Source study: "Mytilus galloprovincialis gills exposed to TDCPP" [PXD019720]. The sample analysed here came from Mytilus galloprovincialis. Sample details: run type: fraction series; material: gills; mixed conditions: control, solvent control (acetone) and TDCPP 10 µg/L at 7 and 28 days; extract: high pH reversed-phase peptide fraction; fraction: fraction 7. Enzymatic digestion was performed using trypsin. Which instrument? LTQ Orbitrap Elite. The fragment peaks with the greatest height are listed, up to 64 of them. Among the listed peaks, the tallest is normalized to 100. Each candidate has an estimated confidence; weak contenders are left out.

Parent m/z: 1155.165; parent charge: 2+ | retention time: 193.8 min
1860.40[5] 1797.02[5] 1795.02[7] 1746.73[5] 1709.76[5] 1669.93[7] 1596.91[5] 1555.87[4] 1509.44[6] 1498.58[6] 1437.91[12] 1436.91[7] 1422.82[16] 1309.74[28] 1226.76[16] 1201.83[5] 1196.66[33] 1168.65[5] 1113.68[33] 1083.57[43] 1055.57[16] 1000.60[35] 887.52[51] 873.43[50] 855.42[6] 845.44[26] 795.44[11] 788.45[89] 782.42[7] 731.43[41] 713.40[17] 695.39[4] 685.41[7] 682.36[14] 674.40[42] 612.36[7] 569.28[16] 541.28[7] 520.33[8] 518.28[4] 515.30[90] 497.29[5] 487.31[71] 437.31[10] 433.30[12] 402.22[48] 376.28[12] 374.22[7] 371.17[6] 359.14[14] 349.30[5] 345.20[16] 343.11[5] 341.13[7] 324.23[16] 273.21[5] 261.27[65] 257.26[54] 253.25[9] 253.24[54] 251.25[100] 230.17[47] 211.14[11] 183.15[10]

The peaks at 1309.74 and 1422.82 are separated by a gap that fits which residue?
For a gap of 113.08, the match is leucine or isoleucine (L/I), with residue mass 113.08.

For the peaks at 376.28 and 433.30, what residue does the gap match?
Gap 57.02: glycine (G), residue mass 57.02.

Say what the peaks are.
376.28	y1 +K[TMT6plex]
433.30	y2 +G
520.33	y3 +S
674.40	y5 +PG
731.43	y6 +G
788.45	y7 +G
887.52	y8 +V
1000.60	y9 +I
1113.68	y10 +L
1226.76	y11 +I
1436.91	y13 +PI
1795.02	y16 +PTC[Carbamidomethyl]
345.20	b1 +[TMT6plex]-D
402.22	b2 +G
515.30	b3 +L
612.36	b4 +P
713.40	b5 +T
873.43	b6 +C[Carbamidomethyl]
1083.57	b8 +PI
1196.66	b9 +I
1309.74	b10 +L
1422.82	b11 +I
497.29	b3-H2O
695.39	b5-H2O
855.42	b6-H2O
374.22	a2
487.31	a3
685.41	a5
845.44	a6
1055.57	a8
1168.65	a9
183.15	int(LP-CO)
211.14	int(LP)
324.23	int(PII)
341.13	int(PTC[Carbamidomethyl]-H2O)
359.14	int(PTC[Carbamidomethyl])
371.17	int(C[Carbamidomethyl]PI)
437.31	int(PIIL)
569.28	int(PTC[Carbamidomethyl]PI)
682.36	int(PTC[Carbamidomethyl]PII)
230.17	intact tag
1437.91	y13 isotope

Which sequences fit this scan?
[TMT6plex]-DGLPTC[Carbamidomethyl]PIILIVGGPGSGK[TMT6plex]
Estimated probability: 99%